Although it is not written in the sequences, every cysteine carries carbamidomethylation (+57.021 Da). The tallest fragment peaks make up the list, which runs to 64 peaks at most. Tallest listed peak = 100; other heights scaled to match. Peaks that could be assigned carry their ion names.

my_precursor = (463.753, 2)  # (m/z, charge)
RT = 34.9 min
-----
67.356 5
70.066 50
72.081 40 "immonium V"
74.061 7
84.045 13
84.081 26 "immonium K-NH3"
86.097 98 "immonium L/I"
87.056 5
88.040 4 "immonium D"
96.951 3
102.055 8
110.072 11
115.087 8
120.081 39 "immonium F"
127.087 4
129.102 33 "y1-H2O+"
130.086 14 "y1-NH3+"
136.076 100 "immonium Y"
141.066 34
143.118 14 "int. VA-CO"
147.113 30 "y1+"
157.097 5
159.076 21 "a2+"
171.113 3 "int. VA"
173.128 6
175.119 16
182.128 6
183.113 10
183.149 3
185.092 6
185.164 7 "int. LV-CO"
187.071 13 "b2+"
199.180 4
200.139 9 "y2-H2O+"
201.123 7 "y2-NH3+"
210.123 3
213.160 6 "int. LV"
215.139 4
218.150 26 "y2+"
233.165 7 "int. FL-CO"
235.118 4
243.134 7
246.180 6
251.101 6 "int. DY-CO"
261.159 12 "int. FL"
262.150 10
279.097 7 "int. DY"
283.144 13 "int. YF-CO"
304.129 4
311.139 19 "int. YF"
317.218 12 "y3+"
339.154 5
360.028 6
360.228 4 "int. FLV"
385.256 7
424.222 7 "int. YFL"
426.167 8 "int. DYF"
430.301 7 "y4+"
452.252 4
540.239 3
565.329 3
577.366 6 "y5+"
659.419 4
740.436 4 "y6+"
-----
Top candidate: ADYFLVAK (secure, 99%)
PTMs: none
Explained intensity: 69%
Bond coverage: 6 of 7
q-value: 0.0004
Order not fixed by the main ion series: A1-D2

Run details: The proteins were cleaved with trypsin. Fragmented by HCD.